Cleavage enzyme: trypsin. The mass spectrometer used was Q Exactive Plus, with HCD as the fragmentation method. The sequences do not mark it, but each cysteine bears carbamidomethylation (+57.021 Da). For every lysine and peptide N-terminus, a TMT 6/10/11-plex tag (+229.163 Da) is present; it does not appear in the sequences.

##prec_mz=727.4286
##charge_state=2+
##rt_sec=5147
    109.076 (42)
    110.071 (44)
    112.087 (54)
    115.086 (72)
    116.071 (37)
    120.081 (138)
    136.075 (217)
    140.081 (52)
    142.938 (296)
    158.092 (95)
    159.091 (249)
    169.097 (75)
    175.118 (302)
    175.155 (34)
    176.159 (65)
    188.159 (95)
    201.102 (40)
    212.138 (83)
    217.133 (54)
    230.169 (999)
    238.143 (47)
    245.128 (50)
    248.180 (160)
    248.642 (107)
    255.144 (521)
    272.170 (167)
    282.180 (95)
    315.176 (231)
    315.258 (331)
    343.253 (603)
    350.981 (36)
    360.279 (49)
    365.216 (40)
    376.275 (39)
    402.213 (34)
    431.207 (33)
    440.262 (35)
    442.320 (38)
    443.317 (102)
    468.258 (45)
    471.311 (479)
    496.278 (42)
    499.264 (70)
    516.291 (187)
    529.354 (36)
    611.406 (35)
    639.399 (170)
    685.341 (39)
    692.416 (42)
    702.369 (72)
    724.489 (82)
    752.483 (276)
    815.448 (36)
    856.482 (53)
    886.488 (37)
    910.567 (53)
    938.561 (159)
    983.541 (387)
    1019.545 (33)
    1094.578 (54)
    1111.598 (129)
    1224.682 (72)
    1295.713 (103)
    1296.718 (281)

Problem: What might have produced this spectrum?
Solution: LQPALWPFPR
Confidence: high
Other possibilities: none

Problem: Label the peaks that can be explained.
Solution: Imm-R-NH3 at 112.087 | Imm-F at 120.081 | y1-NH3+ at 158.092 | Imm-W at 159.091 | PA internal at 169.097 | y1+ at 175.118 | PF-CO internal at 217.133 | cleaved tag at 230.169 | PF internal at 245.128 | y2-NH3+ at 255.144 | y2+ at 272.170 | PAL internal at 282.180 | a1+ at 315.258 | b1+ at 343.253 | y3-NH3+ at 402.213 | WPF internal at 431.207 | a2+ at 443.317 | PALW internal at 468.258 | b2+ at 471.311 | y4-NH3+ at 499.264 | y4+ at 516.291 | a4+ at 611.406 | b4+ at 639.399 | y5-NH3+ at 685.341 | y5+ at 702.369 | a5+ at 724.489 | b5+ at 752.483 | y6+ at 815.448 | y7+ at 886.488 | a6+ at 910.567 | b6+ at 938.561 | y8+ at 983.541 | y9-NH3+ at 1094.578 | y9+ at 1111.598